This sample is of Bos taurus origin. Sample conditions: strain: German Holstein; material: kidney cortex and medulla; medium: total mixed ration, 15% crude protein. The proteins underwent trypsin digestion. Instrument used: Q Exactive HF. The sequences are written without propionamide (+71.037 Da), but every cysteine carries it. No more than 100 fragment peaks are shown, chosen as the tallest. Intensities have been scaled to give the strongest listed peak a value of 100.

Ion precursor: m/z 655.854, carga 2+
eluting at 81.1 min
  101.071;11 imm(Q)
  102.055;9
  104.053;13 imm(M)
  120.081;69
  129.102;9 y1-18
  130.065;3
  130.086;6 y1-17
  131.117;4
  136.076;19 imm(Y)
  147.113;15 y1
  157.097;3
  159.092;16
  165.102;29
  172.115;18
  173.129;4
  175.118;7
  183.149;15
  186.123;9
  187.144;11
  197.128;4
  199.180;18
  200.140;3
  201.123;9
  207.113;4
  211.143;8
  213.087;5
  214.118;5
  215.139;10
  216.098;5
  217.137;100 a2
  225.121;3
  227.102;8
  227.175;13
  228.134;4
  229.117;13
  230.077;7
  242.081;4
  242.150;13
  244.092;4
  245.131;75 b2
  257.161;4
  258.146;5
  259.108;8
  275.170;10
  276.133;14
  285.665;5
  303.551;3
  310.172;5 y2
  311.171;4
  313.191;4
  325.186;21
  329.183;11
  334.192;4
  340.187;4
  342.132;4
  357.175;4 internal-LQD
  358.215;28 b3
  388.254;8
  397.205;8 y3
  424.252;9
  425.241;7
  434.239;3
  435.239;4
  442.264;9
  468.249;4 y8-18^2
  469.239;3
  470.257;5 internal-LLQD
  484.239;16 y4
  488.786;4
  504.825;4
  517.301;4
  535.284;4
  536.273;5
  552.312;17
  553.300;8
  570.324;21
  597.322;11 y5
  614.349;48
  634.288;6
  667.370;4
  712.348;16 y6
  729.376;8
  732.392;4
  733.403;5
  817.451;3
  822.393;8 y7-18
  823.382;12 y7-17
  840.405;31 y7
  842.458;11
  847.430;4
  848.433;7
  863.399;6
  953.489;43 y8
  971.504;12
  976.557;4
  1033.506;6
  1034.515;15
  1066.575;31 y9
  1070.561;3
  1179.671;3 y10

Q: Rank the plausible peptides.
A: MLLLQDLSSYK (confidence 0.99)

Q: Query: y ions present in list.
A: y1, y2, y3, y4, y5, y6, y7, y8, y9 and y10.

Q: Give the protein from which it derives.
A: medium-chain acyl-CoA ligase (ACSM2B, A0AAA9T6J3), residues 318 to 328; the same sequence is also encoded elsewhere (other genes: 1).

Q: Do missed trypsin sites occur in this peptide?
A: Count: 0.

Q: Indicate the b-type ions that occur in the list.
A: b2 and b3.